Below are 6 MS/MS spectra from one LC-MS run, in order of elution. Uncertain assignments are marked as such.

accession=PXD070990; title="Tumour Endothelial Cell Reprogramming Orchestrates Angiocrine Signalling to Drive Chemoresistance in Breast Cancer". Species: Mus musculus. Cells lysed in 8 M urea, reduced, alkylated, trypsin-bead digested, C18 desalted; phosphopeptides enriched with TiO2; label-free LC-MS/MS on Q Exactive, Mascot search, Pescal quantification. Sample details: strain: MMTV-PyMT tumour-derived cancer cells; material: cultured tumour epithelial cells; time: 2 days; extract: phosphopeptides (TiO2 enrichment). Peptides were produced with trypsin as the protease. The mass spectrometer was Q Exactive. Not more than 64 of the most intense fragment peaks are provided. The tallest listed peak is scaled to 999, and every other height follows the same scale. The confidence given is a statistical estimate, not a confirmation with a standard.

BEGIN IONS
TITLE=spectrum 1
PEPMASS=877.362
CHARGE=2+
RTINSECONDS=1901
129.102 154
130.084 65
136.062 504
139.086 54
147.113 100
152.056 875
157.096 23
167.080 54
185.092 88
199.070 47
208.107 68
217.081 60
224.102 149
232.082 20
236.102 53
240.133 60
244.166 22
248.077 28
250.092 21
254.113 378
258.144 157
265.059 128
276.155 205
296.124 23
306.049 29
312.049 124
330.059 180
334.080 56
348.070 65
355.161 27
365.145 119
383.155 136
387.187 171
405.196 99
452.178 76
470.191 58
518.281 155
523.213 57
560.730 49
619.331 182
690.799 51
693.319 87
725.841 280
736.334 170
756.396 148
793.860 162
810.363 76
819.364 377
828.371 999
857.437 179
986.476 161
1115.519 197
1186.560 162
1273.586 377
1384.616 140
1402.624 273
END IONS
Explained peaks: 147.113 [y1 +K], 276.155 [y2 +E], 405.196 [y3 +E], 518.281 [y4 +L], 619.331 [y5 +T], 756.396 [y6 +H], 857.437 [y7 +T], 986.476 [y8 +E], 1115.519 [y9 +E], 1186.560 [y10 +A], 1273.586 [y11 +S], 1402.624 [y12 +E], 793.860 [y14^2+ +PS], 265.059 [b2 +S[+79.9663]P], 129.102 [y1-18], 130.084 [y1-17], 258.144 [y2-18], 387.187 [y3-18], 1384.616 [y12-18], 736.334 [y13-18^2+], 167.080 [b2-98], 254.113 [b3-98], 334.080 [b3-18], 383.155 [b4-98], 470.191 [b5-98], 690.799 [b13-98^2+], 828.371 [prec-98^2+], 157.096 [PS-28 internal], 185.092 [PS internal], 199.070 [SE-18 internal], 217.081 [SE internal]
Interpretation: S[+79.9663]PSESAEETHTLEEK
P(correct): 70%
Next best: SPS[+79.9663]ESAEETHTLEEK [30%]
The fragments leave the site open.

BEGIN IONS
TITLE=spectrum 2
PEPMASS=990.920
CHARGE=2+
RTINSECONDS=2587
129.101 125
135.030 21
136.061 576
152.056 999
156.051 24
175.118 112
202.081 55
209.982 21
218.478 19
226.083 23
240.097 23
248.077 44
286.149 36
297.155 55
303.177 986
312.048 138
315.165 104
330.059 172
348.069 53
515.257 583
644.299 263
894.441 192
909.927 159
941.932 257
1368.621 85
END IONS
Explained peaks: 175.118 [y1 +R], 303.177 [y2 +Q], 515.257 [y4 +PD], 644.299 [y5 +E], 894.441 [y7 +HL], 202.081 [b2 +NS], 315.165 [b3 +L], 286.149 [y2-17], 297.155 [b3-18], 941.932 [prec-98^2+]
Interpretation: NSLM[+15.9949]SLS[+79.9663]EEHLEPDQR
P(correct): 55%
Next best: NSLM[+15.9949]S[+79.9663]LSEEHLEPDQR [35%]
The fragments leave the site open.

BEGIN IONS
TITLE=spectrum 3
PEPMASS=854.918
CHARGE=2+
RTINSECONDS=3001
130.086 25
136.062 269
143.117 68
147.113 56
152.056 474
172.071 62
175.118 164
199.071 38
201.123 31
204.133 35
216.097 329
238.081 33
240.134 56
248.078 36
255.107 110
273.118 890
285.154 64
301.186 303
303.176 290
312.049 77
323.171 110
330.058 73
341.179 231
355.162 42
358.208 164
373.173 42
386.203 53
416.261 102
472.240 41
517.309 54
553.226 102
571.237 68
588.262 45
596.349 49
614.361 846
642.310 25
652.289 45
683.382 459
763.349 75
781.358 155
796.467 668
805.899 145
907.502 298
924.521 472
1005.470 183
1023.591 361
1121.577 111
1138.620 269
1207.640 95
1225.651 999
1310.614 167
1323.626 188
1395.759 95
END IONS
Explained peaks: 175.118 [y1 +R], 303.176 [y2 +Q], 416.261 [y3 +L], 517.309 [y4 +T], 614.361 [y5 +P], 781.358 [y6 +S[+79.9663]], 1121.577 [y9 +VQI], 1323.626 [y11 +SD], 216.097 [b2 +TN], 273.118 [b3 +G], 386.203 [b4 +I], 588.262 [b6 +SD], 596.349 [y5-18], 683.382 [y6-98], 763.349 [y6-18], 796.467 [y7-98], 924.521 [y8-98], 1005.470 [y8-17], 1023.591 [y9-98], 1138.620 [y10-98], 1225.651 [y11-98], 1395.759 [y13-98], 199.071 [b2-17], 255.107 [b3-18], 571.237 [b6-17], 358.208 [a4], 172.071 [NG internal], 201.123 [IS internal], 285.154 [NGI internal], 373.173 [GISD internal]
Interpretation: TNGISDVQIS[+79.9663]PTLQR
P(correct): 99%
Next best: n/a

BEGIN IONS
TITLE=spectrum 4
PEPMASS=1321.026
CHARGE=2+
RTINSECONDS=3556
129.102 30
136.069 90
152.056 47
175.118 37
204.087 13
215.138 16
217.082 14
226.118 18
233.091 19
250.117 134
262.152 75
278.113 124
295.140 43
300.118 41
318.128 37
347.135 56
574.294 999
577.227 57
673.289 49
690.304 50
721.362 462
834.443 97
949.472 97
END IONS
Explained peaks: 175.118 [y1 +R], 262.152 [y2 +S], 574.294 [y5 +PTN], 721.362 [y6 +F], 834.443 [y7 +I], 949.472 [y8 +D], 278.113 [b2 +NY], 347.135 [b3-98], 577.227 [b5-98], 690.304 [b6-98], 250.117 [a2], 215.138 [TI internal]
Interpretation: NYS[+79.9663]ETIEVDDSDEDDIFPTNSR
P(correct): 55%
Next best: NYSETIEVDDS[+79.9663]DEDDIFPTNSR [20%]; NYSET[+79.9663]IEVDDSDEDDIFPTNSR [15%]
The fragments leave the site open.

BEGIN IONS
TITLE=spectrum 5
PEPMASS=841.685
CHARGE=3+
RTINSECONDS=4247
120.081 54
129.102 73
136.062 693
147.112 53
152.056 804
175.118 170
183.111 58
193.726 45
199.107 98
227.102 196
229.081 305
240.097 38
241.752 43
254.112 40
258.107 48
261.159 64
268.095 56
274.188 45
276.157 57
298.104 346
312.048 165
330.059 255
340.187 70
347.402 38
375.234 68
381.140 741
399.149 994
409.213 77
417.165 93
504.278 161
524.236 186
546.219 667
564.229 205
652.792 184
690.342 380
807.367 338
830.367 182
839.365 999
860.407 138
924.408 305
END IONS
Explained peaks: 175.118 [y1 +R], 274.188 [y2 +V], 375.234 [y3 +T], 504.278 [y4 +E], 690.342 [y6 +GE], 924.408 [y8 +SM[+15.9949]], 229.081 [b2 +[+42.0106]-AD], 417.165 [b4 +ST], 564.229 [b5 +F], 860.407 [y8-64], 839.365 [y15-98^2+], 298.104 [b3-18], 399.149 [b4-18], 546.219 [b5-18], 199.107 [PE-28 internal], 227.102 [PE internal], 261.159 [FL internal], 340.187 [PEL internal], 120.081 [immonium F]
Interpretation: [+42.0106]-ADSTFLAPELSDT[+79.9663]ESM[+15.9949]GEETVR
P(correct): 45%
Next best: [+42.0106]-ADSTFLAPELS[+79.9663]DTESM[+15.9949]GEETVR [40%]
The fragments leave the site open.

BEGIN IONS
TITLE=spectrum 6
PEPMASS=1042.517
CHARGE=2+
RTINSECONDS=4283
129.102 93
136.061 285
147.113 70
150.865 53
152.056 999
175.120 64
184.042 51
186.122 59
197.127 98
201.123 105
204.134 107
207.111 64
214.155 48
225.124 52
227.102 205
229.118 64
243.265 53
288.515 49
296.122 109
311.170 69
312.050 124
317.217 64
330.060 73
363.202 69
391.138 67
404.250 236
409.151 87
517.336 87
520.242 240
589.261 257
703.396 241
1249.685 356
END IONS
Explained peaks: 147.113 [y1 +K], 204.134 [y2 +G], 317.217 [y3 +L], 404.250 [y4 +S], 517.336 [y5 +L], 703.396 [y7 +GE], 1249.685 [y12], 409.151 [b3 +QLS[+79.9663]], 129.102 [y1-18], 186.122 [y2-18], 225.124 [b2-17], 311.170 [b3-98], 391.138 [b3-18], 214.155 [a2]
Interpretation: QLS[+79.9663]PESLGTLQFGELSLGK
P(correct): 85%
Next best: n/a